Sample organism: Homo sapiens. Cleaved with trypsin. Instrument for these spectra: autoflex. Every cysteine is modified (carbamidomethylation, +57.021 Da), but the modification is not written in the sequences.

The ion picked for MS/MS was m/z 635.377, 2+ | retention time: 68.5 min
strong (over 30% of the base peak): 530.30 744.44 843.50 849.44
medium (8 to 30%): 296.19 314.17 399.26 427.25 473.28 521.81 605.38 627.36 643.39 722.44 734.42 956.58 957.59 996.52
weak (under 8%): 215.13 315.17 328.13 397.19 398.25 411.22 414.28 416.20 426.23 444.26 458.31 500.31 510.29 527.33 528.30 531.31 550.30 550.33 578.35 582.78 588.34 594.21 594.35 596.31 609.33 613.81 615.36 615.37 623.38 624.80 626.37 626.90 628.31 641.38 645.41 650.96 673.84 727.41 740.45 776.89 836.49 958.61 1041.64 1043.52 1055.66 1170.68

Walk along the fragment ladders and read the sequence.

The precursor sits at m/z 635.377 with charge 2+, so the neutral mass is 1268.739 Da.

The y ions, taken from the C-terminus, build up from water plus a proton (19.018):
y? 473.28: +454.26 = an unassigned stretch
y? 530.30: +57.02 = G
y? 643.39: +113.09 = L/I
y? 744.44: +101.05 = T
y? 843.50: +99.06 = V
y? 956.58: +113.08 = L/I
y? 1055.66: +99.08 = V
y? 1170.68: +115.02 = D
The whole peptide (MH+) lies 99.07 above the last y ion, matching V

Take a proton (1.007) as the start and read the b series from the N-terminus:
b? 314.17: +313.16 = an unassigned stretch
b? 427.25: +113.08 = L/I
b? 627.36: +200.11 = perhaps L/I + S, or T + V (order unknown)
b? 740.45: +113.09 = L/I

That gives VDVLVTLG(454.26 Da); these steps do not settle the rest. Read L as L or I.

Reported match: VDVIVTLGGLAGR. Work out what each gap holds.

- GLAGR: calculated 454.265, observed 454.26
The peptide's calculated mass is 1268.745 Da.

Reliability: 99%
Peak identities:
314.17,b(3)
398.25,y(4)-H2O
399.26,a(4)
427.25,b(4)
473.28,y(5)
530.30,y(6)
626.37,p-H2O 2+
627.36,b(6)
643.39,y(7)
722.44,b(7)-H2O
727.41,y(8)-NH3
740.45,b(7)
744.44,y(8)
836.49,b(9)-H2O
843.50,y(9)
956.58,y(10)
957.59,y(10) 13C
1055.66,y(11)
1170.68,y(12)